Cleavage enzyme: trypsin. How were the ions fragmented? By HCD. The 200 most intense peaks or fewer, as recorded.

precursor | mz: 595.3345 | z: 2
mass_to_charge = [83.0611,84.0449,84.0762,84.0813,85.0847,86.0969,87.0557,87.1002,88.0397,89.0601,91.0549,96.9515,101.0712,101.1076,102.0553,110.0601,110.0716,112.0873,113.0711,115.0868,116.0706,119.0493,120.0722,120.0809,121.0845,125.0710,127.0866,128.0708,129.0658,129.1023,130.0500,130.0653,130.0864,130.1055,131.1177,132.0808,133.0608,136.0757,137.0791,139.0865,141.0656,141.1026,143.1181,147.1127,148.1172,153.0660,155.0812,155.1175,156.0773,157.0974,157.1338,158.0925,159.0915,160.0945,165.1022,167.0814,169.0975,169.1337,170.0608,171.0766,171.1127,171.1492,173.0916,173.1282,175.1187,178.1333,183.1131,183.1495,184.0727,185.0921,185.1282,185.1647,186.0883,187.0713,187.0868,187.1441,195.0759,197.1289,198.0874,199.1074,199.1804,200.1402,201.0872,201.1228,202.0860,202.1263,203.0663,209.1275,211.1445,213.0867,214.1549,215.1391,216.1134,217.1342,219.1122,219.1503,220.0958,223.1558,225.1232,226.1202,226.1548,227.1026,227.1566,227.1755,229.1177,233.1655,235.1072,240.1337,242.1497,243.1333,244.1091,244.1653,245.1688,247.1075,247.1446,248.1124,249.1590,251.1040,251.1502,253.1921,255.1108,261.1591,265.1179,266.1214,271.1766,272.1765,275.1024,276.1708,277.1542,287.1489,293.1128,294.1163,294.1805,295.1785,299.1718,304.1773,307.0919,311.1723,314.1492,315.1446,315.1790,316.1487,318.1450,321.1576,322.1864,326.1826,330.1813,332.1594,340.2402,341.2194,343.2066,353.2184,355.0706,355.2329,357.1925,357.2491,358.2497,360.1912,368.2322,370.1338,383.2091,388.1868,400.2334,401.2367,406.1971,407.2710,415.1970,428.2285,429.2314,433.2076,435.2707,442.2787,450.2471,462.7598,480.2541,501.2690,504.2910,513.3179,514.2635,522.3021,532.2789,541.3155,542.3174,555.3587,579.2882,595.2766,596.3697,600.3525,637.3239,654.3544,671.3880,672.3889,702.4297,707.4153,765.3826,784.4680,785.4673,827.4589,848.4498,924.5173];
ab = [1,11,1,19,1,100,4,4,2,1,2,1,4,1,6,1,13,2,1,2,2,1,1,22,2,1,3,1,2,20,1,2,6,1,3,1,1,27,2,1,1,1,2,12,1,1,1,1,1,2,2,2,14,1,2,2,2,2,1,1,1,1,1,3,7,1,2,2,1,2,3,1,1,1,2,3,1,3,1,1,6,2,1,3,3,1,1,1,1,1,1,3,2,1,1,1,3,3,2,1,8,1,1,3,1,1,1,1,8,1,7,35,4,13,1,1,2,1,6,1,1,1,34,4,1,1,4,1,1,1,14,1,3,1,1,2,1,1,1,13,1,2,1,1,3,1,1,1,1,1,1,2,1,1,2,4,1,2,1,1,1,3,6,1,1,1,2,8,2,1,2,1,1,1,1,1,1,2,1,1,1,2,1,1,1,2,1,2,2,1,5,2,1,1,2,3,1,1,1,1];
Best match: EYIIAGWLPK - 99%
PTMs: none
Calculated mass: 1188.6543 Da
Precursor error: +0.1 ppm
Explained intensity: 63%
Bonds covered: 7 of 9
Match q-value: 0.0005
Observed mass: 1188.654 Da
Order taken from the database: E1-Y2, G6-W7
Fragment annotation: 147.1127 = y1, 244.1653 = y2, 357.2491 = y3, 600.3525 = y5, 671.3880 = y6, 784.4680 = y7, 293.1128 = b2, 406.1971 = b3, 129.1023 = y1-H2O, 130.0864 = y1-NH3, 226.1548 = y2-H2O, 654.3544 = y6-NH3, 522.3021 = y9-NH3^2, 275.1024 = b2-H2O, 388.1868 = b3-H2O, 501.2690 = b4-H2O, 102.0553 = a1, 265.1179 = a2, 101.0712 = internal AG-CO, 129.0658 = internal AG, 157.1338 = internal IA-CO, 183.1495 = internal LP-CO, 185.1282 = internal IA, 199.1804 = internal II-CO, 211.1445 = internal LP, 216.1134 = internal GW-CO, 227.1755 = internal II, 242.1497 = internal IAG, 244.1091 = internal GW, 249.1590 = internal YI-CO, 277.1542 = internal YI, 315.1446 = internal AGW, 355.2329 = internal IIAG, 357.1925 = internal GWL, 428.2285 = internal IAGW, 84.0449 = E-H2O immonium, 84.0813 = K-NH3 immonium, 86.0969 = L/I immonium, 101.1076 = K immonium, 136.0757 = Y immonium, 159.0915 = W immonium, 85.0847 = K-NH3 immonium+i, 87.1002 = L/I immonium+i, 137.0791 = Y immonium+i, 148.1172 = y1+i, 160.0945 = W immonium+i, 227.1566 = y2-H2O+i, 245.1688 = y2+i, 266.1214 = a2+i, 294.1163 = b2+i, 316.1487 = internal AGW+i, 358.2497 = y3+i, 429.2314 = internal IAGW+i, 672.3889 = y6+i, 785.4673 = y7+i